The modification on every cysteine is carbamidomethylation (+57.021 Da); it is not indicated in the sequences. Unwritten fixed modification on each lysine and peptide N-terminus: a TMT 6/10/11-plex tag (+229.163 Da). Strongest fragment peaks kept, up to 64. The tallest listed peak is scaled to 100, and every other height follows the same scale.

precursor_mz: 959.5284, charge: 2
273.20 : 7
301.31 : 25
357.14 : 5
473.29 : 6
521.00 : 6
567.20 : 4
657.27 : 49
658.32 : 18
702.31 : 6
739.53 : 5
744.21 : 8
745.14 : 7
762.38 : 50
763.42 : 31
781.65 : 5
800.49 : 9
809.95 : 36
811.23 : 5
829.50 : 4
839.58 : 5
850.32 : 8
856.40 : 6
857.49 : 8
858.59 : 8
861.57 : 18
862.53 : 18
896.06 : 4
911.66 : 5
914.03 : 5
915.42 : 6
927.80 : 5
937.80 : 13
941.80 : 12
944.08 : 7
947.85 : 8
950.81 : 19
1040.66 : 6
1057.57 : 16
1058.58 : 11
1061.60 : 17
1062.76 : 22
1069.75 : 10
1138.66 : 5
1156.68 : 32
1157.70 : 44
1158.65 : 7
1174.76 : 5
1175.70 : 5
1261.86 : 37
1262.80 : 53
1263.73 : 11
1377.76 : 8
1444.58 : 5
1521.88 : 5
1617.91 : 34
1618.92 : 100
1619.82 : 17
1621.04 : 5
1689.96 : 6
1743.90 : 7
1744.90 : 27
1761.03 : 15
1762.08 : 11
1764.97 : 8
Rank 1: APGSDSLTVVPVIYDR
Match confidence: strong, 90%
Formula: C83[13C]4H141N20[15N]O27
Bond coverage: 7 of 15
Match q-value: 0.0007
Order taken from the database: P2-D5, T8-V9, P11-D15
Peaks accounted for: 301.31: b_1, 657.27: b_5, 658.32: b_5 isotope, 762.38: y_6, 763.42: y_6 isotope, 800.49: y_15-H2O^2+, 829.50: a_7, 839.58: b_7-H2O, 857.49: b_7, 861.57: y_7, 950.81: precursor-H2O^2+, 1057.57: b_9, 1058.58: b_9 isotope, 1061.60: y_9, 1138.66: b_10-H2O, 1156.68: b_10, 1157.70: y_10-NH3, 1158.65: y_10-NH3 isotope, 1174.76: y_10, 1175.70: y_10 isotope, 1261.86: y_11, 1617.91: y_15, 1743.90: b_15

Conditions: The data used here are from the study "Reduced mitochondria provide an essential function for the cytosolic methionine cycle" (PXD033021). Sample organism: Paratrimastix pyriformis. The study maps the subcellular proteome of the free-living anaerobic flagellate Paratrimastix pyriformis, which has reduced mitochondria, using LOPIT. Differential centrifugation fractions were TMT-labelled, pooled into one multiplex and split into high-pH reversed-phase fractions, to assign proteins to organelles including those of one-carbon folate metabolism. Sample conditions: material: cells; tmt channels: differential centrifugation subcellular fractions (LOPIT). Digestion enzyme: trypsin. Instrument used: Orbitrap Fusion. Fragmentation used: CID. Fragment masses are of low resolution, good to about 0.5 m/z.